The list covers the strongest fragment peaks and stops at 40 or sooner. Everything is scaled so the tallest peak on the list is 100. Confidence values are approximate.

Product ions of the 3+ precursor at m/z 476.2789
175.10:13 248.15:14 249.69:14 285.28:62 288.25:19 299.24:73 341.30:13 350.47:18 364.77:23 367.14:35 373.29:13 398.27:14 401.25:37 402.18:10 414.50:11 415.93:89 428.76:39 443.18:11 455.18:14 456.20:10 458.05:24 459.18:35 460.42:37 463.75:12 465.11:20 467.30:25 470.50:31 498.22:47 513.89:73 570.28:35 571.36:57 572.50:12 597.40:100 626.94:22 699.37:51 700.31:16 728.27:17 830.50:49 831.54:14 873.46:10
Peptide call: (tmt)-HMVMQK(ac)LLR
Match confidence: 99%
Elemental formula: C60[13C]4H112N17[15N]O14S2
Monoisotopic mass: 1425.8151 Da
Error: -0.2 ppm
Bond coverage: 8 of 8
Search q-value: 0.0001
Organism: Homo sapiens
Neutral mass: 1425.815 Da
Order taken from the database: none
Fragment matches:
y1 175.10
y2 288.25
y3 401.25
y4 571.36
y5 699.37
y5++ 350.47
y6 830.50
y6++ 415.93
y7++ 465.11
b1 367.14
b2 498.22
b2++ 249.69
b3 597.40
b3++ 299.24
b4 728.27
b4++ 364.77
b5++ 428.76
b6++ 513.89
b7++ 570.28
b8++ 626.94
precursor-H2O+++ 470.50
y3 iso1 402.18
y4 iso1 572.50
y5 iso1 700.31
y6 iso1 831.54

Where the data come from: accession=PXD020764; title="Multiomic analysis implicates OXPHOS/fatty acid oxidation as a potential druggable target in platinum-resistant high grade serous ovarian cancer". The sample derives from Homo sapiens. Experimental condition: material: cells; health: high grade serous ovarian cancer; extract: acetyl-lysine peptide enrichment (acetylome); multiplexed conditions: cell line pairs (platinum-sensitive and resistant), carboplatin 8 h, 24 h or vehicle, plus bridge channel. Digestion was done with trypsin. Instrument: Orbitrap Fusion, CID. Fragment masses are of low resolution, good to about 0.5 m/z.